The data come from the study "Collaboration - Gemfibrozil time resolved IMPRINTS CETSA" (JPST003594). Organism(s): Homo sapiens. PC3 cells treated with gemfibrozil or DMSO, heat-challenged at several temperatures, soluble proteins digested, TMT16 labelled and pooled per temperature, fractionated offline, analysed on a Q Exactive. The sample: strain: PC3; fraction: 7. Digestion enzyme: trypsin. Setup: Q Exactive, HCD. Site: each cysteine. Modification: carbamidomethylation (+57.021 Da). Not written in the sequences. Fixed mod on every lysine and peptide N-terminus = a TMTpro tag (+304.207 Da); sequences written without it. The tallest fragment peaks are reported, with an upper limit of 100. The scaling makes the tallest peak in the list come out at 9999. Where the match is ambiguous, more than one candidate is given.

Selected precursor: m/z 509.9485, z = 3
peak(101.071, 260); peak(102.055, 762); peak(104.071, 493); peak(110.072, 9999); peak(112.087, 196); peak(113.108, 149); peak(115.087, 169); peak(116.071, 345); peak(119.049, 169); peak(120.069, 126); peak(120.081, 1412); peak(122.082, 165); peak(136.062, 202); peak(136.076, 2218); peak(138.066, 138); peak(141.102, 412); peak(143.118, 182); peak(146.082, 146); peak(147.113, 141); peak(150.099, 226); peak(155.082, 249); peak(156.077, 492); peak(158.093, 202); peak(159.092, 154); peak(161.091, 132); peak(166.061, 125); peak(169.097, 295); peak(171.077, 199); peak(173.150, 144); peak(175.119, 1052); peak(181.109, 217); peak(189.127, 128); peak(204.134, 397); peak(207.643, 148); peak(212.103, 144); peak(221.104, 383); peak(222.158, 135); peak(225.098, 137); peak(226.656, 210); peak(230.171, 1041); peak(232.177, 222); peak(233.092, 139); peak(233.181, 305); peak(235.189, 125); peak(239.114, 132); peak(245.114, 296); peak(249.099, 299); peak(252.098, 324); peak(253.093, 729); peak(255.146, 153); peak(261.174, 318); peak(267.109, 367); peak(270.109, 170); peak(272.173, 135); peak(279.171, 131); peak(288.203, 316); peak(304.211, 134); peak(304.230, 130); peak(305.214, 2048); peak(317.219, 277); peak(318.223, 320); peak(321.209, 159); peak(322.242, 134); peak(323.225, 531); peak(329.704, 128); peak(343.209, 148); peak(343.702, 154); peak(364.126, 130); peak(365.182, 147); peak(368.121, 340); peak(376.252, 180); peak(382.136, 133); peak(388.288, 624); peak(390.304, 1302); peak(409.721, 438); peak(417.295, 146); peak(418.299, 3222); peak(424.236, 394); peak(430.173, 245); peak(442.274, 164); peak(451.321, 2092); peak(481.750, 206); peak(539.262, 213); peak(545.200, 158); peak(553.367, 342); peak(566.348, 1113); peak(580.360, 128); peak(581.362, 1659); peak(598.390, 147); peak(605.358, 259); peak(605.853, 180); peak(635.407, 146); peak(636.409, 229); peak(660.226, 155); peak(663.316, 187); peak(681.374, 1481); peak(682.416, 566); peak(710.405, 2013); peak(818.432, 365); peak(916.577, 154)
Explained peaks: 102.055 is imm. E; 110.072 is imm. H; 136.076 is imm. Y; 225.098 is int. HD-CO; 239.114 is int. EH-CO; 249.099 is int. EH-H2O; 253.093 is int. HD; 267.109 is int. EH; 305.214 is tag ion; 364.126 is int. EHD-H2O; 368.121 is int. HDD; 382.136 is int. EHD; 390.304 is a(1); 409.721 is y(4)++; 418.299 is b(1); 424.236 is b(4)++; 430.173 is int. YEH; 451.321 is y(1); 481.750 is b(5)++; 539.262 is b(6)++; 545.200 is int. YEHD; 553.367 is a(2); 566.348 is y(2); 581.362 is b(2); 681.374 is y(3); 682.416 is a(3); 710.405 is b(3); 818.432 is y(4)
Peptide matches: {"IYEHDDK": "secure"}
Modified residues: only the fixed ones
Chemical formula: C56[13C]14H108N12[15N]4O21
Theoretical neutral mass: 1526.8226 Da
Mass error: +0.7 ppm
Bond coverage: 6 of 6
Measured neutral mass: 1526.824 Da
Termini: one end was not made by the enzyme
Order not fixed by the main ion series: none